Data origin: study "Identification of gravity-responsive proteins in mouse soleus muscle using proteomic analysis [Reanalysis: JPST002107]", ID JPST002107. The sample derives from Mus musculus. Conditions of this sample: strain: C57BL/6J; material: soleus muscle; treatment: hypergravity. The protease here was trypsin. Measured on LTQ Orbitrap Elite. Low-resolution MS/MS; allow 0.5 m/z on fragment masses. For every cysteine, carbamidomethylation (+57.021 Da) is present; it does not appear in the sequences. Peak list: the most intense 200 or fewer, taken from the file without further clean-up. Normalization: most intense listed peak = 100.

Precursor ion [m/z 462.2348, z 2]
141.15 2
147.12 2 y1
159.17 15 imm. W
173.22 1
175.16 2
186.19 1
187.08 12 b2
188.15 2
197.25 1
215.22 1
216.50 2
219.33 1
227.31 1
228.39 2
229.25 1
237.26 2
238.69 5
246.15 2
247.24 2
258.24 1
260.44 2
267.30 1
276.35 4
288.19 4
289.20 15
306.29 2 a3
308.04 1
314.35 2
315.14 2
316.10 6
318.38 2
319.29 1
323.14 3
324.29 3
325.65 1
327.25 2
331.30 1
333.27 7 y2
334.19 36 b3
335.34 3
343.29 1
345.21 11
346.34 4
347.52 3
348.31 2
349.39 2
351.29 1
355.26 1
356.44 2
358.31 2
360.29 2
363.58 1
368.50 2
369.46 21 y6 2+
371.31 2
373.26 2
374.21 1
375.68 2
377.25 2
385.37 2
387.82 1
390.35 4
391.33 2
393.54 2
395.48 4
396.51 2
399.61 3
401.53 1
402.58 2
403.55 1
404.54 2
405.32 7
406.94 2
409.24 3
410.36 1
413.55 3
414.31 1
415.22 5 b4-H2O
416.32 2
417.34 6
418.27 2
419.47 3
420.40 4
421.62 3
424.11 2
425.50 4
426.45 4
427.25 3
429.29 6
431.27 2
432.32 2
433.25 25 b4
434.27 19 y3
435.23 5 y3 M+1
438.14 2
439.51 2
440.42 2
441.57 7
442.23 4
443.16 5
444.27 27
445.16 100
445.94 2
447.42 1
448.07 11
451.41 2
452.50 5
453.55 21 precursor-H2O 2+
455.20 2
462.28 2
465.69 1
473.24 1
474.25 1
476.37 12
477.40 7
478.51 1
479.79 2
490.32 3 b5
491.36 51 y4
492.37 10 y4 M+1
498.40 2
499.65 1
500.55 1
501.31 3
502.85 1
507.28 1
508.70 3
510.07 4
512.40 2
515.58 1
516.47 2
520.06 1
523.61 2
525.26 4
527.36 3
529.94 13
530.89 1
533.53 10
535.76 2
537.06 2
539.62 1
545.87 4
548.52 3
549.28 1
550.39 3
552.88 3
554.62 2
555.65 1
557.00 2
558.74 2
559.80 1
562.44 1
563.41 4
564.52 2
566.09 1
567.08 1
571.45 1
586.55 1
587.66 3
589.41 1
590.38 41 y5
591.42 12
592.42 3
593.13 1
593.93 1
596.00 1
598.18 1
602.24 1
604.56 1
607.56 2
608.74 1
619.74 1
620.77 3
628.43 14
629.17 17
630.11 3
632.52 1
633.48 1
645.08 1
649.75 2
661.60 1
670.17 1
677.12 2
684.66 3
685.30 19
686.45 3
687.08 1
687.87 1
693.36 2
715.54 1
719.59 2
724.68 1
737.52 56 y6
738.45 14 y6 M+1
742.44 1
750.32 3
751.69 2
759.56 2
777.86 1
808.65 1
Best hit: DAFVGTWK, confident, 99%
Mods: none; Chemical formula: C44H62N10O12; Explained intensity: 36%; Order not fixed by the main ion series: D1-A2